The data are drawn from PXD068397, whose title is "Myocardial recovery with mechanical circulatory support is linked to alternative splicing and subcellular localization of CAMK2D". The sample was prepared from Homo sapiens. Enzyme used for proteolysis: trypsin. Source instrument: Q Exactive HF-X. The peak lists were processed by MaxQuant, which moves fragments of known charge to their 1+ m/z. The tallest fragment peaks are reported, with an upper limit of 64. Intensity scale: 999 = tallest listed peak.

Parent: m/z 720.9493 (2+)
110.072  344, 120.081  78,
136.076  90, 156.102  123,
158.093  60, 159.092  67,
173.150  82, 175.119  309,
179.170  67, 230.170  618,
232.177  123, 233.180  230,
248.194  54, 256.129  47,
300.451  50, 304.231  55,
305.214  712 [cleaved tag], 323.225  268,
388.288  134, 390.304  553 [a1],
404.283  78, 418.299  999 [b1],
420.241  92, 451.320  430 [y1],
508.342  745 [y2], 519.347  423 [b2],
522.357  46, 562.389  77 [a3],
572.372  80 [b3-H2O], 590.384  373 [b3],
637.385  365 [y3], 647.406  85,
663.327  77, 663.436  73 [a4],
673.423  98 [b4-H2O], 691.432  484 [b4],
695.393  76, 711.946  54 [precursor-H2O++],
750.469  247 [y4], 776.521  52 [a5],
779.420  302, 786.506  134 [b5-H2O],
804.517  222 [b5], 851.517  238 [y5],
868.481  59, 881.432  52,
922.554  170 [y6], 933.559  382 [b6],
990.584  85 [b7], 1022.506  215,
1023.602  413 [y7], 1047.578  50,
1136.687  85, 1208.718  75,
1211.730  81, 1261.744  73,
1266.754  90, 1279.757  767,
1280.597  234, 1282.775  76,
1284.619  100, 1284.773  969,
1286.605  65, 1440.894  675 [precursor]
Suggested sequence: [+304.2071]-ITATLEGK[+304.2071] (0.99)
Mods: a TMTpro tag on the N-terminus and a TMTpro tag on K8 | Formula: C52[13C]14H115N11[15N]4O19 | Theoretical neutral mass: 1439.8845 Da | Protein: NEDD8-activating enzyme E1 catalytic subunit (UBA3, Q8TBC4) | Species: Homo sapiens | Observed mass: 1439.884 Da | Order not shown by the fragments: none